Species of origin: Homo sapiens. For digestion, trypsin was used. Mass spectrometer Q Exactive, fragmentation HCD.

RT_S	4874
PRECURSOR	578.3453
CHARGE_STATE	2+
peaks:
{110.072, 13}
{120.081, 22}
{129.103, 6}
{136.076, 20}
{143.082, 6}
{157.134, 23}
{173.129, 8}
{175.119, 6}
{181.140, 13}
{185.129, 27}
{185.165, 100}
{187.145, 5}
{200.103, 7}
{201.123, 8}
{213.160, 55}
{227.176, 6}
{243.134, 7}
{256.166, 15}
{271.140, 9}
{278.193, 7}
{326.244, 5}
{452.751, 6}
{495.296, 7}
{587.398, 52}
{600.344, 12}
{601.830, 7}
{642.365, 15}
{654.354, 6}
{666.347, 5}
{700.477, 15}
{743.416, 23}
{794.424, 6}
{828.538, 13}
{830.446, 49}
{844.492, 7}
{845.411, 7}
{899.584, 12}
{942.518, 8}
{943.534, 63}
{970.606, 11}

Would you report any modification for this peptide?
Yes, the peptide bears a heavy SILAC label on R10.

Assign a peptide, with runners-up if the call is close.
LVLSTFSNIR[+6.0201]
Certainty: 99%
Next best: nothing close

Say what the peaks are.
a2 185.165
y8 943.534
b2 213.160
y7 830.446
y6 743.416
immonium F 120.081
y5 642.365
y1 181.140
LS internal 201.123
LS-CO internal 173.129
y4 495.296
b3 326.244

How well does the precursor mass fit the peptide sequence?
m/z calculated: 578.3450. Resulting error: +0.5 ppm.

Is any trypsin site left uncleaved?
Zero.

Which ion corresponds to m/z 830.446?
The peak at m/z 830.446 comes from y7, that is, the last 7 residues (STFSNIR), charge 1+.